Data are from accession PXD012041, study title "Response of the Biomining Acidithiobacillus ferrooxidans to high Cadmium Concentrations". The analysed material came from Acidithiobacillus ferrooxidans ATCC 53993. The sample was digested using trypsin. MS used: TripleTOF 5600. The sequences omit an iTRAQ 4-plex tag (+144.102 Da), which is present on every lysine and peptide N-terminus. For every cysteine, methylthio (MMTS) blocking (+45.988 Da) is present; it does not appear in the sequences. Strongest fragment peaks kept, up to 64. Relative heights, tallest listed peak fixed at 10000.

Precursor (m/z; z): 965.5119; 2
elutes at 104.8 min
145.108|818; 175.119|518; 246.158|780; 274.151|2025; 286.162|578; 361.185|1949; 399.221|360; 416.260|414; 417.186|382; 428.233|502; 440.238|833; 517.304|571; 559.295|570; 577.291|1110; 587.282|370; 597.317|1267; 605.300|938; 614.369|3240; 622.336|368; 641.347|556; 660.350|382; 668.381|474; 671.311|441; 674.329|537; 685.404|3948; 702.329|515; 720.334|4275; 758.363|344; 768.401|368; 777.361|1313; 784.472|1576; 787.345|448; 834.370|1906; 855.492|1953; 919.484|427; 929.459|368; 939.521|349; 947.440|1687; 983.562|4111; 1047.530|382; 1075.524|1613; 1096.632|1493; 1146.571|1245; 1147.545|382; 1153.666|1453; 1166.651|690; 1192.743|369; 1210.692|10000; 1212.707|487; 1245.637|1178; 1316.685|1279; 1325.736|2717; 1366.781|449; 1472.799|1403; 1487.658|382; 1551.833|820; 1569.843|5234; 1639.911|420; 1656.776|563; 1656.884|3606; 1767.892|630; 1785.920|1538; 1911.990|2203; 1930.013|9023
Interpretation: ESPFDGGIQAVAPTIQR
Reliability: 99%
Competing matches: -
Modifications: only the fixed ones
Chemical formula: C82[13C]3H136N23[15N]O27
Monoisotopic mass: 1929.0078 Da
Matched intensity: 79%
Source protein: Mercuric reductase (merA, P17239)
Protein positions: 145-161
Taxon: Acidithiobacillus ferrooxidans
Annotated peaks: y12 = 1210.692, prec = 1930.013, y15 = 1569.843, b5 = 720.334, y9 = 983.562, y6 = 685.404, y16 = 1656.884, y5 = 614.369, y13 = 1325.736, b1 = 274.151, y8 = 855.492, b2 = 361.185, b7 = 834.370, b9 = 1075.524, y7 = 784.472, y10 = 1096.632, y11 = 1153.666, y14 = 1472.799, b6 = 777.361, b12 = 1316.685, b10 = 1146.571, b11 = 1245.637, b4 = 605.300, y15-18 = 1551.833, cleaved tag = 145.108, a1 = 246.158, y4 = 517.304, y1 = 175.119, b5-18 = 702.329, y6-17 = 668.381, y3 = 416.260, a9 = 1047.530, internal-PFDGGI = 587.282, b8-18 = 929.459